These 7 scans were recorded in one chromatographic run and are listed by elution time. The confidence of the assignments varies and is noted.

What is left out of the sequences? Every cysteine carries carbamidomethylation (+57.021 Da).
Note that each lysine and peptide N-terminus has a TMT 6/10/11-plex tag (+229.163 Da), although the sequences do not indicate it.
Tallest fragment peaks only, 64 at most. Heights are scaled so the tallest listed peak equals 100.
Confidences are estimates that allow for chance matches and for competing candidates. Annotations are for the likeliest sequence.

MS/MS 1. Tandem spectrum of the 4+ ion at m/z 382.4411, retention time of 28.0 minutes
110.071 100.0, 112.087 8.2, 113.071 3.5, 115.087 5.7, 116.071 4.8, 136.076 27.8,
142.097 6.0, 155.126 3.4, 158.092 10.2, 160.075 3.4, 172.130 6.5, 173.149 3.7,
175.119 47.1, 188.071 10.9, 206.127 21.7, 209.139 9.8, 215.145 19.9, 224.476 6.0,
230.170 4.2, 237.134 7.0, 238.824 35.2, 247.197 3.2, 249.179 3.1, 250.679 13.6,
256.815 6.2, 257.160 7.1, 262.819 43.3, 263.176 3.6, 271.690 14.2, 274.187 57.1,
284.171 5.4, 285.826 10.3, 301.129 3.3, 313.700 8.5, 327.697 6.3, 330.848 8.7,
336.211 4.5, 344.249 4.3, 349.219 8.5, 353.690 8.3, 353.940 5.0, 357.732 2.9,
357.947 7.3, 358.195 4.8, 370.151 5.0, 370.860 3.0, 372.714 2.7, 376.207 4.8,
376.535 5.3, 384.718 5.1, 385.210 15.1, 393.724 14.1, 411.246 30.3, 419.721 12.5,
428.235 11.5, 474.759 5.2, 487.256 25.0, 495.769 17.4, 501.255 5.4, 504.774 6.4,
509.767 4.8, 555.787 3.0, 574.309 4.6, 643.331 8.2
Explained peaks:
110.071	imm. H
112.087	imm. R-NH3
136.076	imm. Y
158.092	y(1)-NH3
175.119	y(1)
206.127	y(3)++
209.139	int HV-CO
224.476	b(3)+++
230.170	cleaved tag
237.134	int HV
257.160	y(2)-NH3
262.819	b(4)+++
263.176	b(2)-NH3++
271.690	b(2)++
274.187	y(2)
301.129	int YH
327.697	b(3)-NH3++
336.211	b(3)++
357.947	parent-H3PO4++++
358.195	parent-H3PO4++++ 13C
384.718	b(4)-H2O++
385.210	b(4)-NH3++
393.724	b(4)++
411.246	y(3)
428.235	b(5)-H3PO4++
509.767	b(6)-H3PO4++
574.309	y(4)
643.331	y(5)-H3PO4
Putative peptide: RREDS(+79.97)YHVR
How sure: 99%
Explained intensity: 63%
Taxon: Homo sapiens
Residues whose order the peaks leave open: R1-R2

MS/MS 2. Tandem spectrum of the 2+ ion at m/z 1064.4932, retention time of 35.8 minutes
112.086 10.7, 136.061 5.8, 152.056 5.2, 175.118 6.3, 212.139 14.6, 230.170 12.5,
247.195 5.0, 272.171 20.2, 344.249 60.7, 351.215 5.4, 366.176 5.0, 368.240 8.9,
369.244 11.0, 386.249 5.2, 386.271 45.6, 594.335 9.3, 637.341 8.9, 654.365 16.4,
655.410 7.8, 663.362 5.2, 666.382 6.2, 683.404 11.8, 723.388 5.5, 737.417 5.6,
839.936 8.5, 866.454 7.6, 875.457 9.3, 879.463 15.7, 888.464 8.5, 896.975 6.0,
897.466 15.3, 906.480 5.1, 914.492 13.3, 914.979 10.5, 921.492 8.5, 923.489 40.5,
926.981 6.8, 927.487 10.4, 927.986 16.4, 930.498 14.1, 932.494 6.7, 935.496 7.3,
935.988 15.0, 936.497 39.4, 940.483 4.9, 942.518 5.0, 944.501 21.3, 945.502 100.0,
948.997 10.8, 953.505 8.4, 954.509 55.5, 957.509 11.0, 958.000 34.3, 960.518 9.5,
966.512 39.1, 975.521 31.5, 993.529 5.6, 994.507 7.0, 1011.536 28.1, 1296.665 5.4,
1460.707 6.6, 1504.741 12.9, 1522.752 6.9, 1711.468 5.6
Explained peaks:
112.086	imm. R-NH3
175.118	y(1)
230.170	cleaved tag
272.171	y(2)
386.271	b(1)
637.341	y(5)-NH3
654.365	y(5)
655.410	a(4)
666.382	b(4)-NH3
683.404	b(4)
723.388	y(6)-H3PO4
737.417	b(5)-NH3
921.492	y(8)-H3PO4
942.518	b(7)
1011.536	b(8)-H3PO4
Putative peptide: RPAEATSS(+79.97)PTS(+79.97)PERPR
How sure: 85%
Other possibilities: RPAEATSS(+79.97)PT(+79.97)SPERPR (5%); RPAEATSSPT(+79.97)S(+79.97)PERPR (5%)
Too few site-determining ions to place the modification firmly.
Explained intensity: 20%
Taxon: Homo sapiens
Residues whose order the peaks leave open: P2-E4, A5-S7, S8-S11, P12-R14

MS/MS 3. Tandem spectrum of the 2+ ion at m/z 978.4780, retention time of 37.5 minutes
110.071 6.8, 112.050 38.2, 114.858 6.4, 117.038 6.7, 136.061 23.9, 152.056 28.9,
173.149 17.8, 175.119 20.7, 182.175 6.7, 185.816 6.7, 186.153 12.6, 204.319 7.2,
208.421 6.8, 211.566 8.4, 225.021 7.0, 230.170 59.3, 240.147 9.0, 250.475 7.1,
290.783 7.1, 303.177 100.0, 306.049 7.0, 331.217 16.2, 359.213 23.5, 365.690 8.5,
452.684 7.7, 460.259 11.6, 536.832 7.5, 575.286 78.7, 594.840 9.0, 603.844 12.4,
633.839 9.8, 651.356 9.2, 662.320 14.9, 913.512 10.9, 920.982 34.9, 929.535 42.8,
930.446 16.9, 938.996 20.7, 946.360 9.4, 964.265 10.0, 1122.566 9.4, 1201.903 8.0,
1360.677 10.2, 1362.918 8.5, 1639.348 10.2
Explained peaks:
175.119	y(1)
230.170	cleaved tag
303.177	y(2)
331.217	a(1)
359.213	b(1)
460.259	b(2)
575.286	b(3)
662.320	b(4)
929.535	y(6)
Putative peptide: ETDSPST(+79.97)PGKDQR
How sure: 75%
Other possibilities: ETDSPS(+79.97)TPGKDQR (20%)
Too few site-determining ions to place the modification firmly.
Taxon: Homo sapiens

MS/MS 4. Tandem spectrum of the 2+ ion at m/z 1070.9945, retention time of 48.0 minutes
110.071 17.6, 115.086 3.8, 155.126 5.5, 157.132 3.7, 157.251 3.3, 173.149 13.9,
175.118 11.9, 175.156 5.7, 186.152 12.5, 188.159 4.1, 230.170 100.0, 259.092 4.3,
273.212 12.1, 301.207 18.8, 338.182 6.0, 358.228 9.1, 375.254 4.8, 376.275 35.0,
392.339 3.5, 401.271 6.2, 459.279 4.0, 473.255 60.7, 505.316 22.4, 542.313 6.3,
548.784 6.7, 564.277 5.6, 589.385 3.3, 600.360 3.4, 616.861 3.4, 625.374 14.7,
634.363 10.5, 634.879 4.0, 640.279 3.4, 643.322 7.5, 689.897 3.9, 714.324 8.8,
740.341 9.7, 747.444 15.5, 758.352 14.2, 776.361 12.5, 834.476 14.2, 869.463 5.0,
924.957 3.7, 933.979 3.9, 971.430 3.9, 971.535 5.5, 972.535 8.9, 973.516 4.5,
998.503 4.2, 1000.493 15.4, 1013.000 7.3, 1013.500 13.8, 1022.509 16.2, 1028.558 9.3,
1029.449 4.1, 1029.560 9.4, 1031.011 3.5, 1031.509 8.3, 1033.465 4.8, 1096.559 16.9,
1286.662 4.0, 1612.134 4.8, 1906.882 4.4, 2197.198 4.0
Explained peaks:
110.071	imm. H
230.170	cleaved tag
273.212	a(1)
301.207	b(1)
338.182	int HSL
358.228	b(2)
376.275	y(1)
473.255	b(3)
505.316	y(2)
634.363	y(3)
747.444	y(4)
758.352	b(6)-H3PO4
834.476	y(5)
971.535	y(6)
1028.558	y(7)
1029.560	y(7) 13C
Putative peptide: AGDTS(+79.97)DQEGHSLEEK
How sure: 60%
Other possibilities: AGDT(+79.97)SDQEGHSLEEK (30%); AGDTSDQEGHS(+79.97)LEEK (5%)
Too few site-determining ions to place the modification firmly.
Taxon: Homo sapiens

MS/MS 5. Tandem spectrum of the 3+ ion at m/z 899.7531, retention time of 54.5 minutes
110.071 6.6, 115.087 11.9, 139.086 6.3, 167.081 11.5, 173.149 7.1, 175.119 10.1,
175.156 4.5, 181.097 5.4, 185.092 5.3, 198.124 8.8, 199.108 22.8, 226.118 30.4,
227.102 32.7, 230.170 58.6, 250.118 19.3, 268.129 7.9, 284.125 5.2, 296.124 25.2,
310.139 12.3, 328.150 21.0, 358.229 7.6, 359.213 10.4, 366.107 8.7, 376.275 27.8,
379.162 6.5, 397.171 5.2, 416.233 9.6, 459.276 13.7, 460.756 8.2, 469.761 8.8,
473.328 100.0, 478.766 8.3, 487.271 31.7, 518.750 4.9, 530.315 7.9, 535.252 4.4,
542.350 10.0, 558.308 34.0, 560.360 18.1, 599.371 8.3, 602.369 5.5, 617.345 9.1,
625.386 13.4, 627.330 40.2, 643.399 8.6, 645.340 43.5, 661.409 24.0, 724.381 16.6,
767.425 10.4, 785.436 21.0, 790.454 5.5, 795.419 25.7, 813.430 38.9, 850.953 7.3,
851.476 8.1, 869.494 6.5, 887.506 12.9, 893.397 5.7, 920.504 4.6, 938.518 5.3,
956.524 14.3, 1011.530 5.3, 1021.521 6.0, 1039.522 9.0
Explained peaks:
167.081	int SP-H2O
181.097	int PT-H2O
185.092	int SP
198.124	int PQ-CO
199.108	int PT
226.118	int PQ
227.102	int PE
230.170	cleaved tag
310.139	int PET-H2O
328.150	int PET
359.213	b(1)
366.107	int PTS(+79.97)
376.275	y(1)
416.233	b(2)
459.276	a(3)
473.328	y(2)
478.766	y(7)-H3PO4++
487.271	b(3)
518.750	y(7)-H2O++
530.315	a(4)
542.350	y(3)-H2O
558.308	b(4)
560.360	y(3)
617.345	a(5)
627.330	b(5)-H2O
643.399	y(4)-H2O
645.340	b(5)
661.409	y(4)
724.381	b(6)-H2O
785.436	a(7)
790.454	y(5)
795.419	b(7)-H2O
813.430	b(7)
869.494	y(6)-H2O
887.506	y(6)
956.524	y(7)-H3PO4
1011.530	a(9)
1021.521	b(9)-H2O
1039.522	b(9)
Putative peptide: EGAASPAPET(+79.97)PQPTS(+79.97)PETSPK
How sure: 80%
Other possibilities: EGAASPAPETPQPT(+79.97)S(+79.97)PETSPK (15%)
Too few site-determining ions to place the modification firmly.
Taxon: Homo sapiens

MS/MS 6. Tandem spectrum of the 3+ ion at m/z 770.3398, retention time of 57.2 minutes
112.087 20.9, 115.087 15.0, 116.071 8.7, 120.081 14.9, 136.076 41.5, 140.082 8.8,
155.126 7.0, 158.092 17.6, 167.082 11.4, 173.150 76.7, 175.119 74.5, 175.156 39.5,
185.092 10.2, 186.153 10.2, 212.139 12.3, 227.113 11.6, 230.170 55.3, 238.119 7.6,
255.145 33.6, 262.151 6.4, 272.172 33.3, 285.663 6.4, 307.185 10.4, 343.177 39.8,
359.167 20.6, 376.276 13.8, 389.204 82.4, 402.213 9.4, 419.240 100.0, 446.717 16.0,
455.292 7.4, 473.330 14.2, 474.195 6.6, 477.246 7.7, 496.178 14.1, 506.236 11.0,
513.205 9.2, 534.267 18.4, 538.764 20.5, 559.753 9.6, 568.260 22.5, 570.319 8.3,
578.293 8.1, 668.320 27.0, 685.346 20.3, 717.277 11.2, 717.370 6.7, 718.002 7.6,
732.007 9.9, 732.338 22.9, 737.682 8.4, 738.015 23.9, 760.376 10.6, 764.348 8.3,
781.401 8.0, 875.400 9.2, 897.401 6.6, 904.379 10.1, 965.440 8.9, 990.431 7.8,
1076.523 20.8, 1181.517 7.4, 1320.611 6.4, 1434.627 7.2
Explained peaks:
112.087	imm. R-NH3
120.081	imm. F
136.076	imm. Y
158.092	y(1)-NH3
175.119	y(1)
230.170	cleaved tag
255.145	y(2)-NH3
272.172	y(2)
285.663	b(3)-H3PO4++
343.177	b(4)-H3PO4++
359.167	int DSR
389.204	y(6)++
402.213	y(3)-NH3
419.240	y(3)
446.717	y(7)++
455.292	b(2)-H3PO4
474.195	int DDSR
506.236	int SRDF
534.267	y(4)
538.764	b(7)-H3PO4++
568.260	y(9)++
570.319	b(3)-H3PO4
685.346	b(4)-H3PO4
737.682	parent-H3PO4+++
760.376	y(6)-NH3
875.400	y(7)-NH3
990.431	y(8)-NH3
1076.523	b(7)-H3PO4
1434.627	b(10)-H3PO4
Putative peptide: S(+79.97)RDDLYDQDDSRDFPR
How sure: 99%
Explained intensity: 61%
Taxon: Homo sapiens
Residues whose order the peaks leave open: S1-D7, Q8-D9, S11-R12

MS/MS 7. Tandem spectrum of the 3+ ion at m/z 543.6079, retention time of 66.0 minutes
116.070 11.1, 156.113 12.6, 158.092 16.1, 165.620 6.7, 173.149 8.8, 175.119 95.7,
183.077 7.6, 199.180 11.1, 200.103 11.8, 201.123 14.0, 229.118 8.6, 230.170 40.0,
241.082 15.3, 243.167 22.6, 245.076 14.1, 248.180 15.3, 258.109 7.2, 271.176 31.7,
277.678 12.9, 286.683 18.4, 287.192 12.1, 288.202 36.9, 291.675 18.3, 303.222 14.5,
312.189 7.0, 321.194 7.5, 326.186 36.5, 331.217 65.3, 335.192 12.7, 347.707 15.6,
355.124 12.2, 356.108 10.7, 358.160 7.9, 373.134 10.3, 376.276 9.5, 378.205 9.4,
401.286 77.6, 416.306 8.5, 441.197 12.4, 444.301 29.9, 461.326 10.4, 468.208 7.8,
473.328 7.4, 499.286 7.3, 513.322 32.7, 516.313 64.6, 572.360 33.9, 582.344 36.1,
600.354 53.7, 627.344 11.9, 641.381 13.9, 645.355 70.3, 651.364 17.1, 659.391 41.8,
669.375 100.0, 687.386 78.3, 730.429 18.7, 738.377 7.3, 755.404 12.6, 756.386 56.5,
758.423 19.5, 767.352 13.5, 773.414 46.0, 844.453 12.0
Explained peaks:
158.092	y(1)-NH3
175.119	y(1)
200.103	int AQ
201.123	int DI-CO
229.118	int DI
230.170	cleaved tag
245.076	int ED
258.109	int QE
271.176	y(2)-NH3
288.202	y(2)
303.222	a(1)
331.217	b(1)
355.124	int QED-H2O
358.160	int EDI
373.134	int QED
378.205	y(6)-H2O++
401.286	y(3)
416.306	a(2)
444.301	b(2)
499.286	y(4)-NH3
513.322	b(3)-H3PO4
516.313	y(4)
600.354	b(4)-H3PO4
627.344	y(5)-H2O
645.355	y(5)
687.386	b(5)-H3PO4
755.404	y(6)-H2O
756.386	y(6)-NH3
758.423	b(6)-H3PO4
767.352	b(5)-H2O
773.414	y(6)
844.453	y(7)
Putative peptide: TLS(+79.97)SSAQEDIIR
How sure: 85%
Other possibilities: TLSS(+79.97)SAQEDIIR (10%)
Too few site-determining ions to place the modification firmly.
Explained intensity: 63%
Taxon: Homo sapiens
Residues whose order the peaks leave open: S3-S5

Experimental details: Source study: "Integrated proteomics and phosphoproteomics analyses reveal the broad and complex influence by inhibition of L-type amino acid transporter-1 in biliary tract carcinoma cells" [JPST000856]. In terms of species, the sample is from Homo sapiens. Cells treated with JPH203 for 1 day; proteins digested, TMT-labelled, phosphopeptides enriched by immobilized metal affinity chromatography (IMAC) or whole proteome analysed; fractionated; LC-MS/MS on Q Exactive with MS2-based TMT quantitation. Experimental condition: strain: HuCCT1; material: biliary tract cancer cells; extract: IMAC phosphopeptide enrichment. Digestion was done with trypsin. Spectra from Q Exactive.